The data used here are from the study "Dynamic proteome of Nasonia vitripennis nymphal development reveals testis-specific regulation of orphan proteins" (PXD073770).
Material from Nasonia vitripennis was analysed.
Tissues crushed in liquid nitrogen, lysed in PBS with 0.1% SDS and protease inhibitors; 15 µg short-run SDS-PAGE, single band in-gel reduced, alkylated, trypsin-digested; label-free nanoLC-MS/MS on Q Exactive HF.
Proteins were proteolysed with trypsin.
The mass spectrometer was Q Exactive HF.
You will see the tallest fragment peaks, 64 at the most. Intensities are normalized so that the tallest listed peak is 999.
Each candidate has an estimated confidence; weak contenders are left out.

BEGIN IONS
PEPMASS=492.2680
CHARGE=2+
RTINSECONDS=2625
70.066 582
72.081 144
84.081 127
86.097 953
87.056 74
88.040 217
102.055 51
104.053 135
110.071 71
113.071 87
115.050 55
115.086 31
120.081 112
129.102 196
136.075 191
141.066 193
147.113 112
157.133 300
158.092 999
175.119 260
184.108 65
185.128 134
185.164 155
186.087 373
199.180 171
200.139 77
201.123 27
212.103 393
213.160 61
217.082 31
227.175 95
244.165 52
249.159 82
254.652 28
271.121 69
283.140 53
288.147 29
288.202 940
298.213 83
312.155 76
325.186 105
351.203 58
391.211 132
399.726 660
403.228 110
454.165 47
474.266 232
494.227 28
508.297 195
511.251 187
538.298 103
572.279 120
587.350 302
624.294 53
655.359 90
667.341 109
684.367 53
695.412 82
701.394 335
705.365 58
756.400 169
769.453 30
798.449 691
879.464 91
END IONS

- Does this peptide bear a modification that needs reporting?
  Nope.

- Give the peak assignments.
  175.119 = y1 +R, 288.202 = y2 +L, 403.228 = y3 +D, 474.266 = y4 +A, 587.350 = y5 +L, 701.394 = y6 +N, 351.203 = y6^2, 798.449 = y7 +P, 399.726 = y7^2, 186.087 = b2 +NA, 283.140 = b3 +P, 684.367 = y6-NH3, 391.211 = y7-NH3^2, 87.056 = a1, 158.092 = a2, 157.133 = internal LA-CO, 184.108 = internal PN-CO, 185.128 = internal LA, 212.103 = internal PN, 325.186 = internal PNL, 511.251 = internal PNLAD, 70.066 = immonium P, 86.097 = immonium L/I, 88.040 = immonium D

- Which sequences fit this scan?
  NAPNLADLR - 0.99

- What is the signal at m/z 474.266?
  What appears at m/z 474.266 is y4, namely the last 4 residues (ADLR), charge 1+.

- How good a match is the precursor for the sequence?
  Taking 492.2671 as the calculated m/z, the error equals +1.9 ppm.